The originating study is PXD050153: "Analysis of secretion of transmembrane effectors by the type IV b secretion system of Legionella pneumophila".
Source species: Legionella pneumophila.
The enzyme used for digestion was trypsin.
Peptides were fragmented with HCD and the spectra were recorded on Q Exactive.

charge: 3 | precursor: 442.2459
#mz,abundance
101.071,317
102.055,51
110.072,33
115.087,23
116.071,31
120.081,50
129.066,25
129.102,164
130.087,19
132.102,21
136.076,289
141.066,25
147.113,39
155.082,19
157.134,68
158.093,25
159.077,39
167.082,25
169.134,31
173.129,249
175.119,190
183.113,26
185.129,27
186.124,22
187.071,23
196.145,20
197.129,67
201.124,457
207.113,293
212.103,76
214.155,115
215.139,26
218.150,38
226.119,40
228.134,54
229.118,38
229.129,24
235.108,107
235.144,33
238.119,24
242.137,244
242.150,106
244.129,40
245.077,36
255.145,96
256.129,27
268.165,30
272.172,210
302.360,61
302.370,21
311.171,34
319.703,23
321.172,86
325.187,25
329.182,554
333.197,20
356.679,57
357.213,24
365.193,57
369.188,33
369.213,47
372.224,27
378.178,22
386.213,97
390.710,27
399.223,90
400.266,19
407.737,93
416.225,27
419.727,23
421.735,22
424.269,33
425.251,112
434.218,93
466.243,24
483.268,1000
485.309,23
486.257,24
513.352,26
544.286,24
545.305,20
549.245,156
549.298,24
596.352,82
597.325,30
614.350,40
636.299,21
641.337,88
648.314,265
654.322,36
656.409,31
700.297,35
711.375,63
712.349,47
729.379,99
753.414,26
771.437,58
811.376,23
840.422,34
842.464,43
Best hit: KDKIEDLPNPR
Estimated probability: 0.99
PTMs: none
Elemental formula: C57H97N17O19
Error: +0.9 ppm
Backbone bonds with an ion: 9 of 10
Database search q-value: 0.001
Observed mass: 1323.716 Da
Interpreted peaks: y4 (483.27), y4++ (242.14), y2 (272.17), y1 (175.12), b6 (729.38), y3 (386.21), y2-NH3 (255.15), y5 (596.35), y6 (711.38), b6-NH3++ (356.68), b6++ (365.19), imm(E) (102.06), b6-NH3 (712.35), b7 (842.46), b5 (614.35), b2 (244.13), b2-H2O (226.12), y7 (840.42), y3-NH3 (369.19), b5-NH3 (597.33), b3 (372.22), y1-NH3 (158.09), internal LPN (325.19), internal DKI (357.21), y4-NH3 (466.24), internal DKIE (486.26), b4 (485.31), b7++ (421.74)